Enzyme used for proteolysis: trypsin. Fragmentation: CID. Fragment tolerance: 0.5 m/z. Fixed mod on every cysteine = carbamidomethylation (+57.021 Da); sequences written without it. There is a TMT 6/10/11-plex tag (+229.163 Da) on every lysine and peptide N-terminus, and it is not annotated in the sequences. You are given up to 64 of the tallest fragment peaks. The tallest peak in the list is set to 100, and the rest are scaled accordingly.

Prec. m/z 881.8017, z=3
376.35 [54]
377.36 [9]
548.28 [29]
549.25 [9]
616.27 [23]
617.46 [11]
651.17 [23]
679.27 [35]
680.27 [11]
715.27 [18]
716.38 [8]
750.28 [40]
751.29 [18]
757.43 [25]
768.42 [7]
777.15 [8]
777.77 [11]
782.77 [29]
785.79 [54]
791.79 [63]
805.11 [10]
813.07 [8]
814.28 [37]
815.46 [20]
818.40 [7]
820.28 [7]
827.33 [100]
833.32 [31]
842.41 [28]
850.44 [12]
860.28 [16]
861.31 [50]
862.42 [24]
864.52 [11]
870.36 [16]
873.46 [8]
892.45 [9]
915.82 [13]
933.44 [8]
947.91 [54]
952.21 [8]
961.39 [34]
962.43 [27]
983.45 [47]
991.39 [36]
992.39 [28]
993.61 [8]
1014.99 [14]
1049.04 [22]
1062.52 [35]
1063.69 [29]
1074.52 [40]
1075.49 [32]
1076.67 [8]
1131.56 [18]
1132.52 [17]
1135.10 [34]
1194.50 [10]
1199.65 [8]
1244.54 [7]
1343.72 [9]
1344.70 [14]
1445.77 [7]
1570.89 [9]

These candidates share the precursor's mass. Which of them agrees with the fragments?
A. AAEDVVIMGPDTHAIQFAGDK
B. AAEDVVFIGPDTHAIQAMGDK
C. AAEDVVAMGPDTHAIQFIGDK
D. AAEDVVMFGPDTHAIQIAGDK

The peptide is AAEDVVFIGPDTHAIQAMGDK (B). The counts of b and y ions that match are 9 for A, 24 for B, 12 for C and 11 for D.

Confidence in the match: very strong, 99%
Assignments:
376.35  y1
377.36  y1+i
548.28  y3
549.25  y3+i
616.27  b4
617.46  b4+i
651.17  y10(2+)
679.27  y4
680.27  y4+i
715.27  b5
716.38  b5+i
750.28  y5
751.29  y5+i
785.79  y13(2+)
791.79  b13(2+)
814.28  b6
815.46  b6+i
827.33  b14(2+)
842.41  y14(2+)
860.28  y6-18
861.31  y6-17
862.42  y6-17+i
915.82  y15(2+)
933.44  a7
947.91  b16(2+)
961.39  b7
983.45  b17(2+)
991.39  y7
992.39  y7+i
1014.99  y17(2+)
1062.52  y8
1063.69  y8+i
1074.52  b8
1075.49  b8+i
1131.56  b9
1199.65  y9
1343.72  b11